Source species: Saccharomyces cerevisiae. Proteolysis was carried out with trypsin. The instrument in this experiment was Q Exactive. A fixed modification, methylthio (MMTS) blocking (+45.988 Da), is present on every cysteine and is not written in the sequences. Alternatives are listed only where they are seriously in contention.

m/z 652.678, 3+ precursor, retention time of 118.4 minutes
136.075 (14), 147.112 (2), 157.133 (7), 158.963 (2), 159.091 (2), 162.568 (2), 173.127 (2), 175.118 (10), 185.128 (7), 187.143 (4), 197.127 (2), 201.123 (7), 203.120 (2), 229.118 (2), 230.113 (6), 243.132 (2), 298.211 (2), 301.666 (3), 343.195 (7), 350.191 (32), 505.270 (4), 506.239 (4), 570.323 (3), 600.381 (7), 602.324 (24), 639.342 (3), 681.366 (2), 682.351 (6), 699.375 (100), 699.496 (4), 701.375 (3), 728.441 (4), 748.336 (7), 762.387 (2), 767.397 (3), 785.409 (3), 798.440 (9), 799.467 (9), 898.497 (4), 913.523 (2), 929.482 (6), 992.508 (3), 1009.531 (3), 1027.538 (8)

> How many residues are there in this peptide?
19 residues in total.

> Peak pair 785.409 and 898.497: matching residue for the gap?
The spacing of 113.088 matches leucine or isoleucine (L/I), whose residue mass is 113.084.

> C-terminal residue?
Residue: arginine (R).

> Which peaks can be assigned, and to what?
[(699.375, "y7"), (350.191, "y7^2"), (602.324, "y6"), (175.118, "y1"), (798.440, "y8"), (1027.538, "b10"), (201.123, "internal-LS"), (185.128, "b2"), (157.133, "a2"), (682.351, "y7-17"), (929.482, "y9"), (505.270, "y5"), (898.497, "b9"), (301.666, "y6^2"), (639.342, "b7-18"), (785.409, "b8"), (570.323, "b6"), (767.397, "b8-18"), (1009.531, "b10-18"), (173.127, "internal-LS-28"), (298.211, "b3"), (243.132, "internal-LE"), (681.366, "y7-18"), (197.127, "internal-VP")]

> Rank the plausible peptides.
ALLSNASQLEMVPPSATAR
How sure: 0.99

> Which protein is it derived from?
Protein NSG1 (NSG1, P38837), residues 70 to 88.

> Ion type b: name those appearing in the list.
b2, b3, b6, b8, b9 and b10.

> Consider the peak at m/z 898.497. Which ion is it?
The peak at m/z 898.497 is the ion b9, which here means the first 9 residues (ALLSNASQL), charge 1+.